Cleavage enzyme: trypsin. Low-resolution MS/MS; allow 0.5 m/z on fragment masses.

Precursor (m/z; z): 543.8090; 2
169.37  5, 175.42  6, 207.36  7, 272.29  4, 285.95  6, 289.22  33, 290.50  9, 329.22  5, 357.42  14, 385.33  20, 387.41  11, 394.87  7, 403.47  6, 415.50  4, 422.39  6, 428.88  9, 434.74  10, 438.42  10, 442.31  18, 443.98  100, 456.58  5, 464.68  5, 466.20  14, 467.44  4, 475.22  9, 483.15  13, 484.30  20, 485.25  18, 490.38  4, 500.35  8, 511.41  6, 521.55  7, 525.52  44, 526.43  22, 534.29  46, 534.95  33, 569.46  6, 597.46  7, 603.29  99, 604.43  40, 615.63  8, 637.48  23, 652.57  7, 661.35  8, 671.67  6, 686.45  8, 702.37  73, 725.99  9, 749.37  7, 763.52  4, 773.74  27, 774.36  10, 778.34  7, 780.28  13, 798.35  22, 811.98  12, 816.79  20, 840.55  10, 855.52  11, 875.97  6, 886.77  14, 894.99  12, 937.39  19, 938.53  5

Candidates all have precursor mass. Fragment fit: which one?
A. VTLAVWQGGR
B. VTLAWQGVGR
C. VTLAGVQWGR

It is A, VTLAVWQGGR.

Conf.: firm
Annotation: {"289.22": "y3", "603.29": "y5", "702.37": "y6", "387.41": "y7++", "443.98": "y8++", "385.33": "b4", "484.30": "b5", "798.35": "b7", "855.52": "b8", "534.95": "p-H2O++", "604.43": "y5 M+1"}